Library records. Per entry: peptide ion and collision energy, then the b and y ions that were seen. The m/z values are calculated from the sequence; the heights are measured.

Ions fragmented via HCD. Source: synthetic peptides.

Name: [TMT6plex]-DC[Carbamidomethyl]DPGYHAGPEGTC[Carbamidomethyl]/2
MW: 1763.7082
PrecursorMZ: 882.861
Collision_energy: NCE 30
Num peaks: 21
179.0485 40 y1
280.0962 20 y2
337.1176 20 y3
345.1971 60 b1
505.2278 20 b2
537.7292 100 b7 2+
563.2130 140 y5
573.2478 70 b8 2+
601.7585 100 b9 2+
620.2548 999 b3
650.2849 20 b10 2+
691.2715 70 y7
714.8062 150 b11 2+
743.3170 70 b12 2+
774.3290 40 b5
793.8408 70 b13 2+
828.3305 90 y8
937.3923 150 b6
1074.4512 140 b7
1145.4883 290 b8
1202.5098 50 b9

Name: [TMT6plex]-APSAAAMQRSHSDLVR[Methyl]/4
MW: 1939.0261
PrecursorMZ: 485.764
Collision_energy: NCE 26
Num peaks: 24
189.1346 90 y1
301.2073 120 b1
401.2871 90 y3
414.8839 160 y10 3+
438.5630 280 y11 3+
446.5697 80 b11 3+
462.2420 470 y12 3+
475.5804 90 b12 3+
485.2921 380 b3
513.9227 70 b13 3+
516.3140 50 y4
547.2826 80 y15 3+
556.3292 999 b4
584.6402 40 b15 3+
600.8215 80 b10 2+
603.3461 160 y5
621.8222 749 y10 2+
627.3663 420 b5
657.3408 989 y11 2+
669.3510 80 b11 2+
692.8593 500 y12 2+
698.4034 170 b6
728.3779 70 y13 2+
771.8939 60 y14 2+

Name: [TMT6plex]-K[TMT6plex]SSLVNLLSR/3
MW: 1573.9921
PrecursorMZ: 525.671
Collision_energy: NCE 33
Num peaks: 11
175.1190 454 y1
294.2177 91 b1 2+
381.2497 182 b3 2+
437.7917 272 b4 2+
487.3260 272 b5 2+
544.3474 999 b6 2+
600.8895 818 b7 2+
602.3621 182 y5
657.4315 272 b8 2+
700.9475 182 b9 2+
701.4304 272 y6

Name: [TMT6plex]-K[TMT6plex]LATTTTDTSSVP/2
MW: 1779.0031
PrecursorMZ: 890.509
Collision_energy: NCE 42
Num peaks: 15
116.0706 140 y1
215.1390 30 y2
537.8498 220 b6 2+
587.4281 190 b1
588.3737 110 b7 2+
645.8871 999 b8 2+
696.4109 120 b9 2+
700.5121 100 b2
739.9269 30 b10 2+
771.5493 110 b3
872.5970 60 b4
973.6447 50 b5
1074.6923 30 b6
1175.7400 20 b7
1290.7670 80 b8